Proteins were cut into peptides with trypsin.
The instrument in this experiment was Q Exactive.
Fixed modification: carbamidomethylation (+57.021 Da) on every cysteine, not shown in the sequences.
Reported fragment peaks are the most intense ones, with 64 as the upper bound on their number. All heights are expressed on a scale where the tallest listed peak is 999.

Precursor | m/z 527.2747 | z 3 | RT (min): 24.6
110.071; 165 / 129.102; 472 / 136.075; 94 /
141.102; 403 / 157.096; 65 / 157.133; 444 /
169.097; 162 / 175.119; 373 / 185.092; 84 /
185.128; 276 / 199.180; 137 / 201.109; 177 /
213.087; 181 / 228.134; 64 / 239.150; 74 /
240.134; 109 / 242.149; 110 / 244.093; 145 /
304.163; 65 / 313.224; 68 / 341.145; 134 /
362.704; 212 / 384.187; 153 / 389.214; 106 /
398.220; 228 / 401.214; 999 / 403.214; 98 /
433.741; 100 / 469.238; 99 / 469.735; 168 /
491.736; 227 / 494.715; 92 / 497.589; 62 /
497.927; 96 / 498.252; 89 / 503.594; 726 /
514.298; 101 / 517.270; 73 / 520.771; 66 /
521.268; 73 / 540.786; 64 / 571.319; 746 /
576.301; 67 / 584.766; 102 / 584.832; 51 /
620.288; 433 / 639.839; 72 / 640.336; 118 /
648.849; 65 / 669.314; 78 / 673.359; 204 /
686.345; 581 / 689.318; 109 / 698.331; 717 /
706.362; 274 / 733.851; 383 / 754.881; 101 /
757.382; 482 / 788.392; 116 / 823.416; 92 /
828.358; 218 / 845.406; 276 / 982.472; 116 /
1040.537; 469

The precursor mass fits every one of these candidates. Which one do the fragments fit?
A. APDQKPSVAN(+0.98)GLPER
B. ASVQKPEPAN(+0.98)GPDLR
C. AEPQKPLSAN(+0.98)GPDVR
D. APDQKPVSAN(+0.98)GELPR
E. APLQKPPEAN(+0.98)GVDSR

Option A, APDQKPSVAN(+0.98)GLPER.

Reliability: near certain, 99%
Annotated peaks:
- a2, 141.102
- PS-CO internal, 157.096
- b2, 169.097
- y1, 175.119
- PS internal, 185.092
- y3++, 201.109
- PD internal, 213.087
- DQ internal, 244.093
- y2, 304.163
- PDQ internal, 341.145
- y3-NH3, 384.187
- y3, 401.214
- b8-H2O++, 403.214
- PDQK internal, 469.238
- y14+++, 503.594
- y4, 514.298
- y10++, 520.771
- prec-H2O+++, 521.268
- y5, 571.319
- y11-NH3++, 576.301
- y12-H2O++, 639.839
- y12-NH3++, 640.336
- y12++, 648.849
- y6-NH3, 669.314
- y6, 686.345
- y13++, 706.362
- y14++, 754.881
- y7, 757.382
- y10, 1040.537